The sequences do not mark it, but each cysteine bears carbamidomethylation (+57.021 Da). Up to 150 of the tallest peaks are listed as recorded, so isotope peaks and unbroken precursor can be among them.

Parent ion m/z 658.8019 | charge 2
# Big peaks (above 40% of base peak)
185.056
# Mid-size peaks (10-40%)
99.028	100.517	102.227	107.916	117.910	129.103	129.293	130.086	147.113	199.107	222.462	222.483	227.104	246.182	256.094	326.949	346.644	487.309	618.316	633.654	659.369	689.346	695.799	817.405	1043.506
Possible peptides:
#1 DSAPEGAAQEDVK 0.99
Calculated mass: 1315.5892 Da | Share of listed intensity explained: 62% | Cleavages seen: 6 of 12 | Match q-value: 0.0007 | Species: Sordaria macrospora
Peak annotations:
ion	m/z
y1-18	129.103
y1-17	130.086
y1	147.113
b2-18	185.056
int(PE-28)	199.107
int(PE)	227.104
y2	246.182
b3-18	256.094
y5	618.316
y6	689.346
y8	817.405
y10	1043.506

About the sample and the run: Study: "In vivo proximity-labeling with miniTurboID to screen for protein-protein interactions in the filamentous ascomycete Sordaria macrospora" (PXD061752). The biological source of the sample is Sordaria macrospora. The sample: material: mycelium, biotin affinity-enriched proteins; medium: Biomalt maize medium. The proteins underwent trypsin digestion. Instrument: Q Exactive HF. The software merged each recognised isotope cluster into one peak at charge 1.